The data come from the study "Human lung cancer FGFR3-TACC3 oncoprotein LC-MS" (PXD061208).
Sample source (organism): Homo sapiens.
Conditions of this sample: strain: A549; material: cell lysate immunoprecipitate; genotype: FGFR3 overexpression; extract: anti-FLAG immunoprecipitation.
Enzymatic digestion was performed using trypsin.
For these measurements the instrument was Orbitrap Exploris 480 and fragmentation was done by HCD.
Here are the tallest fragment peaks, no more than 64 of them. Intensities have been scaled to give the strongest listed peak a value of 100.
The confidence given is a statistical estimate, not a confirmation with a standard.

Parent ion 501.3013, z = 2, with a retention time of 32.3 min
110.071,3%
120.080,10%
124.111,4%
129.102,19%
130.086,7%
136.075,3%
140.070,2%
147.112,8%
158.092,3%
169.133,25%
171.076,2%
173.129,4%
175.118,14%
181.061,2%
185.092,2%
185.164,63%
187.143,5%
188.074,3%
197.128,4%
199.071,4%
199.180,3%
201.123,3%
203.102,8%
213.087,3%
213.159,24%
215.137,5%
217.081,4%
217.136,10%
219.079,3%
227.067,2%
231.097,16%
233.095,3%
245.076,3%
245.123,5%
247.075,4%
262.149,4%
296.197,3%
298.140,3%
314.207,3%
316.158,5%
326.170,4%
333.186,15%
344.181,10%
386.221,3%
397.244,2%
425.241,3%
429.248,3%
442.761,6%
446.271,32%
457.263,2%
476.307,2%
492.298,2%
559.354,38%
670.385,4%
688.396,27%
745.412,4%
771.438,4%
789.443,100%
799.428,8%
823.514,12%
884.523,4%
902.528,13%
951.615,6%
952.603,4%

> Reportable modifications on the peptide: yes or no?
Nope.

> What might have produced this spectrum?
VLTEIIASR, confident, 99%

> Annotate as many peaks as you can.
789.443 [y7], 185.164 [a2], 559.354 [y5], 446.271 [y4], 688.396 [y6], 213.159 [b2], 231.097 [int. TE], 333.186 [y3], 175.118 [y1], 902.528 [y8], 344.181 [int. LTE], 203.102 [int. TE-CO], 442.761 [y8-H2O^2+], 187.143 [int. LT-CO], 215.137 [int. LT], 245.123 [y2-NH3], 316.158 [y3-NH3], 262.149 [y2], 326.170 [int. LTE-H2O], 884.523 [y8-H2O], 197.128 [int. LT-H2O], 670.385 [y6-H2O], 771.438 [y7-H2O], 213.087 [int. TE-H2O], 296.197 [b3-H2O], 158.092 [y1-NH3], 425.241 [b4-H2O], 314.207 [b3], 386.221 [y7-H2O^2+], 429.248 [y4-NH3], 457.263 [int. LTEI], 492.298 [parent-H2O^2+]